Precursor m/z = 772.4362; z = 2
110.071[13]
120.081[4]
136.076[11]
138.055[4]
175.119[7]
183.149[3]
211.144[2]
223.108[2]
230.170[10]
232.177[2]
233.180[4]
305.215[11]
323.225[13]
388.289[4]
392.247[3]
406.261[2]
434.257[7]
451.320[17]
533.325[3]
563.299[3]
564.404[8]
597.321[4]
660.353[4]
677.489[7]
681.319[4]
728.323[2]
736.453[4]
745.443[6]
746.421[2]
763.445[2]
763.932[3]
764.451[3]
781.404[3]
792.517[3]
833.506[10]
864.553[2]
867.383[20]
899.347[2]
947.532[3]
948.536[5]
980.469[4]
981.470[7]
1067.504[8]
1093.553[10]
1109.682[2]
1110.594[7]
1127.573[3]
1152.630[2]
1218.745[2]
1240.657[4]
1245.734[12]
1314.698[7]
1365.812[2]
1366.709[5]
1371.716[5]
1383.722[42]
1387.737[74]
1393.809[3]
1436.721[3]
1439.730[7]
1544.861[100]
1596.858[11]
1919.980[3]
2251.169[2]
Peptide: [+304.2071]-SC[+57.0215]EADILK[+304.2071] (prob. 0.99)
Mods: a TMTpro tag on the N-terminus, carbamidomethylation on C2 and a TMTpro tag on K8; Formula: C54[13C]14H116N12[15N]4O21S; Theoretical neutral mass: 1542.8573 Da; Mass error: +0.4 ppm; Matched intensity: 16%; Backbone bonds with an ion: 6 of 7
Annotated peaks: 451.320 [y1]; 564.404 [y2]; 677.489 [y3]; 792.517 [y4]; 1152.630 [y7]; 392.247 [b1]; 681.319 [b3]; 867.383 [b5]; 980.469 [b6]; 1093.553 [b7]; 305.215 [cleaved tag]

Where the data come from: This one is from Rattus norvegicus. Sample details: material: hippocampus; time: young adult (8 weeks old at start); tmt mix: ethanol gavage and water gavage rats; fraction: 20. Proteolytic enzyme: trypsin. The instrument used was Q Exactive HF.